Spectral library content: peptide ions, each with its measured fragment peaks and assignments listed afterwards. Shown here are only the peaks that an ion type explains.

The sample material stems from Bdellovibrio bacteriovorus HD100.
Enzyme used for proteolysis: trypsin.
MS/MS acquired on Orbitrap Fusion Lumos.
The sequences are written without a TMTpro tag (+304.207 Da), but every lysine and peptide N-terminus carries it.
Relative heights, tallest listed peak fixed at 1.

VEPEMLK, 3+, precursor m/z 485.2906
  227.102;0.097 [internal-EP]
  282.705;0.024 [y2(2+)]
  305.213;0.075 [whole tag]
  358.143;0.026 [internal-PEM]
  376.286;0.061 [a1]
  404.282;0.309 [b1]
  434.290;0.018 [y1-NH3]
  451.319;1.000 [y1]
  505.330;0.050 [a2]
  533.324;0.855 [b2]
  564.402;0.405 [y2]
  630.380;0.031 [b3]
  695.444;0.170 [y3]
  731.424;0.130 [a4]
  741.405;0.029 [b4-H2O]
  759.418;0.689 [b4]
  806.475;0.031 [y4-H2O]
  824.484;0.029 [y4]
  862.465;0.039 [a5]
  890.459;0.115 [b5]
Confidence in the match: secure, 99%

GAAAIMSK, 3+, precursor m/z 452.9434
  219.080;0.015 [internal-MS]
  269.679;0.011 [y2(2+)]
  305.214;0.046 [whole tag]
  362.235;0.023 [b1]
  405.277;0.023 [a2]
  433.272;0.112 [b2]
  451.319;0.239 [y1]
  476.314;0.056 [a3]
  504.309;0.492 [b3]
  520.343;0.026 [y2-H2O]
  538.351;0.587 [y2]
  547.351;0.105 [a4]
  575.346;1.000 [b4]
  651.381;0.035 [y3-H2O]
  660.435;0.043 [a5]
  669.391;0.216 [y3]
  688.430;0.254 [b5]
Confidence in the match: secure, 99%

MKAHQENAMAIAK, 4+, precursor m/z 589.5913
  305.214;0.083 [whole tag]
  359.555;0.072 [b4(3+)]
  372.150;0.022 [internal-QEN]
  402.242;0.230 [b5(3+)]
  445.256;0.291 [b6(3+)]
  451.319;0.369 [y1]
  470.301;0.129 [b3(2+)]
  483.270;0.862 [b7(3+)]
  506.949;1.000 [b8(3+)]
  522.356;0.731 [y2]
  538.829;0.444 [b4(2+)]
  602.860;0.056 [b5(2+)]
  635.440;0.182 [y3]
  667.377;0.054 [b6(2+)]
  706.479;0.175 [y4]
  724.400;0.111 [b7(2+)]
  759.919;0.205 [b8(2+)]
  825.443;0.093 [b9(2+)]
  837.523;0.061 [y5]
  852.440;0.025 [b10-NH3(2+)]
  860.956;0.064 [b10(2+)]
Confidence in the match: secure, 99%

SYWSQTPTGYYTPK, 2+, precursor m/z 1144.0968
  305.214;0.101 [whole tag]
  392.246;0.186 [b1]
  451.320;0.107 [y1]
  527.315;0.070 [a2]
  537.297;0.062 [b2-H2O]
  548.372;1.000 [y2]
  555.310;0.163 [b2]
  649.418;0.267 [y3]
  713.391;0.130 [a3]
  741.388;0.198 [b3]
  812.482;0.103 [y4]
  828.424;0.147 [b4]
  928.489;0.053 [a5]
  938.470;0.085 [b5-H2O]
  956.477;0.228 [b5]
  975.549;0.056 [y5]
  1029.529;0.065 [a6]
  1032.570;0.060 [y6]
  1039.516;0.059 [b6-H2O]
  1057.528;0.464 [b6]
  1135.089;0.037 [prec-H2O(2+)]
  1212.654;0.041 [y8-H2O]
  1230.670;0.309 [y8]
  1255.628;0.061 [b8]
  1312.642;0.046 [b9]
  1331.723;0.073 [y9]
  1447.713;0.038 [a10]
  1475.708;0.044 [b10]
  1546.807;0.044 [y11]
  1638.766;0.047 [b11]
  1739.820;0.056 [b12]
Confidence in the match: secure, 99%

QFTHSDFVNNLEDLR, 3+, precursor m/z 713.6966
  110.071;0.523 [immonium H]
  120.080;0.114 [immonium F]
  175.118;0.163 [y1]
  229.092;0.051 [internal-NN]
  271.176;0.073 [y2-NH3]
  288.202;0.995 [y2]
  305.214;0.033 [whole tag]
  340.124;0.071 [internal-HSD]
  350.134;0.033 [internal-SDF]
  400.721;0.110 [b4-H2O(2+)]
  403.229;0.097 [y3]
  409.726;0.267 [b4(2+)]
  433.272;0.366 [b1]
  444.237;0.060 [b5-H2O(2+)]
  453.243;0.187 [b5(2+)]
  501.750;0.282 [b6-H2O(2+)]
  510.755;1.000 [b6(2+)]
  580.339;0.386 [b2]
  584.289;0.260 [b7(2+)]
  633.823;0.099 [b8(2+)]
  645.355;0.096 [y5]
  653.392;0.069 [a3]
  663.378;0.200 [b3-H2O]
  681.387;0.664 [b3]
  690.846;0.078 [b9(2+)]
  708.027;0.095 [prec-NH3(3+)]
  742.372;0.055 [y6-NH3]
  747.865;0.057 [b10(2+)]
  748.366;0.084 [b10(2+) 13C]
  759.397;0.124 [y6]
  818.445;0.038 [b4]
  856.413;0.084 [y7-NH3]
  873.440;0.472 [y7]
  972.508;0.256 [y8]
  1020.506;0.043 [b6]
  1119.576;0.241 [y9]
  1217.585;0.039 [y10-NH3]
  1234.602;0.172 [y10]
  1235.606;0.174 [y10 13C]
  1303.617;0.030 [y11-H2O]
  1304.618;0.060 [y11-NH3]
  1321.635;0.306 [y11]
  1322.638;0.337 [y11 13C]
  1458.695;0.063 [y12]
Confidence in the match: secure, 99%